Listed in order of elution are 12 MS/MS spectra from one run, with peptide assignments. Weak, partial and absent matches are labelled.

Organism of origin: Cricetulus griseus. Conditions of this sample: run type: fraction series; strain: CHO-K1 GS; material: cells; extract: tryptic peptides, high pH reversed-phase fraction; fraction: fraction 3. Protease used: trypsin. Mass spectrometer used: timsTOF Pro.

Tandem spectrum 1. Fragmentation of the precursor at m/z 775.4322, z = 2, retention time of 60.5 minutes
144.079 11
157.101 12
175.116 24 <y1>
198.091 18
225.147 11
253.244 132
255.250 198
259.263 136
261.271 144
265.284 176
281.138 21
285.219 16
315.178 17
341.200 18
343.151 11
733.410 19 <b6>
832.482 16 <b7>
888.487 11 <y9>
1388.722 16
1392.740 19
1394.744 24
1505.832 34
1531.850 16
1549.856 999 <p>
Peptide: [TMTpro]-AAGGTAVGTGLNTR
Confidence: 85%
Intensity explained: 51%
Bonds covered: 4 of 13
Neutral mass: 1548.850 Da
Specificity: one end was not made by the enzyme

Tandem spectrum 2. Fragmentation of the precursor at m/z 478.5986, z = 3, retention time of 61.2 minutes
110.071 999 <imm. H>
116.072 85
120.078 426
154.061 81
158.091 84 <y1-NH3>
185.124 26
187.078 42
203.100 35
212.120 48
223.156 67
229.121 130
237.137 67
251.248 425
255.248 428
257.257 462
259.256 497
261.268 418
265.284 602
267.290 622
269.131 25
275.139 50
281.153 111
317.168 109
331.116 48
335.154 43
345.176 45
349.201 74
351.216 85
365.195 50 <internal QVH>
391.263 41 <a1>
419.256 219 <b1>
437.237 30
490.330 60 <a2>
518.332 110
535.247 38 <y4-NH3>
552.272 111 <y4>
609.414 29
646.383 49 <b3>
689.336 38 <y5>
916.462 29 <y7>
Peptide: [TMTpro]-NVQVHFTER
Confidence: 65%
Neutral mass: 1432.774 Da

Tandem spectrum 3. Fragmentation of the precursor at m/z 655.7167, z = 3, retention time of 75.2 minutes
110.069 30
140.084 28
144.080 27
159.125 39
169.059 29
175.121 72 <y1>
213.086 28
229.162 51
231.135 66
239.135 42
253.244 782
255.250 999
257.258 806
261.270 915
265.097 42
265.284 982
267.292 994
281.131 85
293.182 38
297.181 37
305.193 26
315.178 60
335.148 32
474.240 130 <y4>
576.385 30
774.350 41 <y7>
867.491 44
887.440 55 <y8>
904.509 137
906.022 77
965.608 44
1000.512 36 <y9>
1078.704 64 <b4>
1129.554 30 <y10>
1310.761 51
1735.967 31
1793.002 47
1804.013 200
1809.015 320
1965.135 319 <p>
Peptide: [TMTpro]-K[TMTpro]VEIIANDQGNR
Confidence: 90%
Intensity explained: 9%
Bonds covered: 6 of 11
Neutral mass: 1964.128 Da
Specificity: one end was not made by the enzyme

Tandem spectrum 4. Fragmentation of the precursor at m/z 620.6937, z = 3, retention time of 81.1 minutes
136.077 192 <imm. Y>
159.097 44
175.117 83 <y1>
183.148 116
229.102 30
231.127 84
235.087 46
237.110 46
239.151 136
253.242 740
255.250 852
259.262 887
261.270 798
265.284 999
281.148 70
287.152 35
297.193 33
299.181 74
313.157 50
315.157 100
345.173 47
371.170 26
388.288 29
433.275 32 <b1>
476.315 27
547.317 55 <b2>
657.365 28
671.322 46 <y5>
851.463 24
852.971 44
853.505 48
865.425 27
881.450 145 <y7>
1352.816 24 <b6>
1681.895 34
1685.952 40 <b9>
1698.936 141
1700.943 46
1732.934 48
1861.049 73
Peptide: [TMTpro]-QNK[TMTpro]PLYFADR
Confidence: 80%
Neutral mass: 1859.059 Da

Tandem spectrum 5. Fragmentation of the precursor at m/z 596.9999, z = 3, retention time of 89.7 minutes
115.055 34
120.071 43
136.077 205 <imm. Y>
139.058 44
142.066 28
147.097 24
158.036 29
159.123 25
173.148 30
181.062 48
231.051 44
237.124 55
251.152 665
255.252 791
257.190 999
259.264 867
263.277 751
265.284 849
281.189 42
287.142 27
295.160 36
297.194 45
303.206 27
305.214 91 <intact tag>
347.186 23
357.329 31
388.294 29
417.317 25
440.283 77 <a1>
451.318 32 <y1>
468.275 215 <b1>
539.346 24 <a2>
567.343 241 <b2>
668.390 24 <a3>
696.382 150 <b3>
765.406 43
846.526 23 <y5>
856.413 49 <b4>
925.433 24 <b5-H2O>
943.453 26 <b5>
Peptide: [TMTpro]-YVEC[Carbamidomethyl]SALT[Dehydrated]QK[TMTpro]
Confidence: 60%
Neutral mass: 1787.978 Da

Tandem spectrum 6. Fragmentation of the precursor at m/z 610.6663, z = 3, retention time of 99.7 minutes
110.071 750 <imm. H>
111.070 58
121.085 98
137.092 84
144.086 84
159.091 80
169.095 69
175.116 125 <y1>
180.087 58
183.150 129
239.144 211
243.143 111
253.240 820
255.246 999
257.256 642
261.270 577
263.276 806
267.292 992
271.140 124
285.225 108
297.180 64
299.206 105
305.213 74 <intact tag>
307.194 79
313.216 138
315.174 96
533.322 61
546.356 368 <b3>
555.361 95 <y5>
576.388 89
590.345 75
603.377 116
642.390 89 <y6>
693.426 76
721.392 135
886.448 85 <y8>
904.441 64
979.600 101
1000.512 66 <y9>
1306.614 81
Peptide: [TMTpro]-IAGHFNDESPLGLR
Confidence: 70%
Neutral mass: 1828.977 Da

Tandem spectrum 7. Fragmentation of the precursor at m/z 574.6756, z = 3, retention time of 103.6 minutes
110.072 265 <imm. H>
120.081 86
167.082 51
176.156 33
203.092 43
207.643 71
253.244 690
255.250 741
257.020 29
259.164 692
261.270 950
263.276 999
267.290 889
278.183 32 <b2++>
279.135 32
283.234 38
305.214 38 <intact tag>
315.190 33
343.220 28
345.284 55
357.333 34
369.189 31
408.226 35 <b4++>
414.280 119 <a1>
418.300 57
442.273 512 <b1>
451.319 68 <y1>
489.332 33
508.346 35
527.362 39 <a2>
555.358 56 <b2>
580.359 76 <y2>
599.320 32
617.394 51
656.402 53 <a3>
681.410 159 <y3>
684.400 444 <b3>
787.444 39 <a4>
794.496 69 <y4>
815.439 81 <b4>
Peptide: [TMTpro]-HIEMILTEK[TMTpro]
Confidence: 99%
Intensity explained: 27%
Bonds covered: 8 of 8
Neutral mass: 1721.005 Da
Specificity: one end was not made by the enzyme

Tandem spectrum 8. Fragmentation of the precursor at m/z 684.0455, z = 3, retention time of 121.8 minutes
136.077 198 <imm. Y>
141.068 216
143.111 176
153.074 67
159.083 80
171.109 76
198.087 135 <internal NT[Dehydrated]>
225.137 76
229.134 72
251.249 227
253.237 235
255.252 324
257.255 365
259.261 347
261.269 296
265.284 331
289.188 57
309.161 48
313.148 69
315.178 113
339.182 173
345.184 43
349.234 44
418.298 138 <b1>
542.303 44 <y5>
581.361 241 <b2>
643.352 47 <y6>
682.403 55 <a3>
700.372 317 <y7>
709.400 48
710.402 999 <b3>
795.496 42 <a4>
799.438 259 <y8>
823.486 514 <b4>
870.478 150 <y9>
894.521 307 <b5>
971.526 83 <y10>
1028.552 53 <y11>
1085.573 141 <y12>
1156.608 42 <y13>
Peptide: [TMTpro]-IYELAAGGTAVGTGLNT[Dehydrated]R
Confidence: 75%
Other possibilities: [TMTpro]-IYELAAGGTAVGT[Dehydrated]GLNTR (5%)
The fragments leave the site open.
Neutral mass: 2049.115 Da

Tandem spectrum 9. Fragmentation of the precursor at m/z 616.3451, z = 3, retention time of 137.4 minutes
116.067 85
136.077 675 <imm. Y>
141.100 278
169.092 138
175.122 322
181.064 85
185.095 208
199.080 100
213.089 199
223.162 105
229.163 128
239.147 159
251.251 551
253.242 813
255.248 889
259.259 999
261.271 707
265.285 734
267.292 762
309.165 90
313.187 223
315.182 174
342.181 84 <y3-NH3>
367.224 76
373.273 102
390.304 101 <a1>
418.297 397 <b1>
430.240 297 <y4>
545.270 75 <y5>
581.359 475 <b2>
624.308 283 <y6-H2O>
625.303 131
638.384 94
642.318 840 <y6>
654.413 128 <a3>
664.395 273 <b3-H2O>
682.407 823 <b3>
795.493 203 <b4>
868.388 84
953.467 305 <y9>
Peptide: [TMTpro]-LYTLVLT[Dehydrated]DPDAPSR
Confidence: 60%
Other possibilities: [TMTpro]-LYTLVLTD[Dehydrated]PDAPSR (30%)
The fragments leave the site open.
Neutral mass: 1846.013 Da

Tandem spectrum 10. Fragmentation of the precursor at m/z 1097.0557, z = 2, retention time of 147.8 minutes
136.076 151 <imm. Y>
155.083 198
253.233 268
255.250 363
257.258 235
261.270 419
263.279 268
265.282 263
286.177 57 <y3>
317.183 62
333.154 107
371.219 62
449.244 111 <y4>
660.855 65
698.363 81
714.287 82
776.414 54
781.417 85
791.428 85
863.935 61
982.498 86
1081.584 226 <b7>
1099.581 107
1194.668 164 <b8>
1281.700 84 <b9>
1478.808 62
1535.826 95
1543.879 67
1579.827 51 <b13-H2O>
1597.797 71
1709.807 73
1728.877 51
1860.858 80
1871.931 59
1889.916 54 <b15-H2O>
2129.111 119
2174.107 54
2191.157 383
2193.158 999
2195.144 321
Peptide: [TMTpro]-DLYANTVLSGGTTM[Oxidation]YPGI
Confidence: 80%
Other possibilities: [TMTpro]-DLYANTVLSGGTTMYP[Oxidation]GI (5%)
The fragments leave the site open.
Neutral mass: 2192.097 Da

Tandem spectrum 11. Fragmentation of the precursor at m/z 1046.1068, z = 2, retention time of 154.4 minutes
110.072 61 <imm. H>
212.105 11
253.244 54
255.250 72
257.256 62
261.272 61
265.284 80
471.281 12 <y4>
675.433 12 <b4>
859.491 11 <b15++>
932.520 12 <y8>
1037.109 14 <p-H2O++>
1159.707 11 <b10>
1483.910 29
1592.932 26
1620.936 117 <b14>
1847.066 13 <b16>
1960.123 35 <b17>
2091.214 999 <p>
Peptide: [TMTpro]-GVTIASGGVLPNIHPELL
Confidence: 90%
Intensity explained: 77%
Bonds covered: 6 of 17
Neutral mass: 2090.199 Da
Specificity: one end was not made by the enzyme

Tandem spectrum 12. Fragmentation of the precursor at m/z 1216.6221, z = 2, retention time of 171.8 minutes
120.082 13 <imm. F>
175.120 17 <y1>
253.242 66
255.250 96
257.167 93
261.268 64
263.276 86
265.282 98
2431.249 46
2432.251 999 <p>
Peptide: [TMTpro]-PLDFTFVC[Carbamidomethyl]PTEIIAFSDR
Confidence: 60%
Neutral mass: 2431.230 Da